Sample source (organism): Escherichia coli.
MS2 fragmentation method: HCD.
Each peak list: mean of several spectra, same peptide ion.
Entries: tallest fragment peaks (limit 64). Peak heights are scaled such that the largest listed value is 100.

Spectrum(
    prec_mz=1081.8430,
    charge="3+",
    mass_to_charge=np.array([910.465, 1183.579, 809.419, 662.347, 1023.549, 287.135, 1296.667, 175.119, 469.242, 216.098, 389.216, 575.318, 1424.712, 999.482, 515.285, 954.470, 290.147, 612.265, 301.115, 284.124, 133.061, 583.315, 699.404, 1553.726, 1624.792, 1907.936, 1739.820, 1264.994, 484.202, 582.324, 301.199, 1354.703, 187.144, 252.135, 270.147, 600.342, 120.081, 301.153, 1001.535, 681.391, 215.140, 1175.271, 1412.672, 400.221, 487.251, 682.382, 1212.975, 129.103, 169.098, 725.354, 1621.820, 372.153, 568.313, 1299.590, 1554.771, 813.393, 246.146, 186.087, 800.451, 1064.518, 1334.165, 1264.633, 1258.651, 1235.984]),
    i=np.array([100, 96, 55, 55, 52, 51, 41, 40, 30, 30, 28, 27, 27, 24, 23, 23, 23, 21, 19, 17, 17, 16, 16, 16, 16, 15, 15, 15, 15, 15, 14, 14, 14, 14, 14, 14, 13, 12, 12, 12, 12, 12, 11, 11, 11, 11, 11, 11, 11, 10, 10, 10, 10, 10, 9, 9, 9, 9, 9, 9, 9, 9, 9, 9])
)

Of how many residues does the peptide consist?
Length: 30 residues.

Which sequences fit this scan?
{"TNAISLVTSSDSC[Carbamidomethyl]PADAEQLC[Carbamidomethyl]LTFSSVVDR": 0.99}

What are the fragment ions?
910.47  y8
1183.58  y10
809.42  y7
662.35  y6
1023.55  y9
287.14  b3
1296.67  y11
175.12  y1
469.24  b5-H2O
216.10  b2
389.22  y3
575.32  y5
1424.71  y12
954.47  y17++
290.15  y2
612.27  int. PADAEQ
284.12  int. PAD
583.32  b6-NH3
699.40  b7
1624.79  y14
1907.94  y17
1739.82  y15
484.20  int. PADAE
582.32  b6-H2O
187.14  int. LT-CO
600.34  b6
120.08  immonium F
681.39  b7-H2O
215.14  int. LT
400.22  b4
487.25  b5
682.38  b7-NH3
169.10  int. PA
186.09  int. NA
800.45  b8

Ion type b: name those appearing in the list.
b2, b3, b4, b5, b6, b7 and b8.

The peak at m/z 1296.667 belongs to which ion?
m/z 1296.667 corresponds to y11, i.e. the last 11 residues (LCLTFSSVVDR), charge 1+.

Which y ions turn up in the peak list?
y1, y2, y3, y5, y6, y7, y8, y9, y10, y11, y12, y14, y15 and y17.

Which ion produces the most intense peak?
The signal at m/z 910.465 corresponds to y8, namely the last 8 residues (TFSSVVDR), charge 1+.